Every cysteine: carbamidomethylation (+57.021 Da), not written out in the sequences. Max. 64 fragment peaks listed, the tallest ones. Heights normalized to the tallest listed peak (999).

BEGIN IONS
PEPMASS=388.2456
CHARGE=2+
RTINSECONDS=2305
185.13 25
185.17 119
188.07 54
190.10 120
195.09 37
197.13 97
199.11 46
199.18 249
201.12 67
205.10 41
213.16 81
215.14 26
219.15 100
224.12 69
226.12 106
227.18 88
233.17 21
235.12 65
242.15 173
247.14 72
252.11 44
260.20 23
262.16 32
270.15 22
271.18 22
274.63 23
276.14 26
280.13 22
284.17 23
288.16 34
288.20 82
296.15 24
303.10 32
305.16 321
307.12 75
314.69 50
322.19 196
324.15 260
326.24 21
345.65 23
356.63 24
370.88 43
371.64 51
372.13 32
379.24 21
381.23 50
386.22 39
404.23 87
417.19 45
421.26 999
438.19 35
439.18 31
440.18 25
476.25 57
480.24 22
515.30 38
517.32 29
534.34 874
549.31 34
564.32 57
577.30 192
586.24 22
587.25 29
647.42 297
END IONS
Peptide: GALIVFR
Posterior probability: 0.95
Modifications: none
Chemical formula: C37H62N10O8
Theoretical neutral mass: 774.4752 Da
Neutral mass: 774.477 Da
Peak assignments:
421.26	y(3)
534.34	y(4)
305.16	y(2)-NH3
647.42	y(5)
199.18	internal-LI-CO
322.19	y(2)
242.15	b(3)
185.17	internal-IV-CO
219.15	internal-VF-CO
227.18	internal-LI
404.23	y(3)-NH3
213.16	internal-IV
247.14	internal-VF
517.32	y(4)-NH3
185.13	internal-AL
379.24	p-H2O 2+
326.24	internal-LIV

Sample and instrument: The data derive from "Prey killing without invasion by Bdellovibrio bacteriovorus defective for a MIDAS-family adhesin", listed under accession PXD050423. Recorded for this sample: organism: Escherichia coli prey with Bdellovibrio bacteriovorus predator; strain: B. bacteriovorus HD100 Δbd0875 on E. coli S17-1; material: empty bdelloplasts enriched by Percoll gradient; genotype: predator deletion of bd0875 (MIDAS adhesin). Proteolysis was carried out with trypsin. Instrument used: Q Exactive. Fragmentation used: HCD.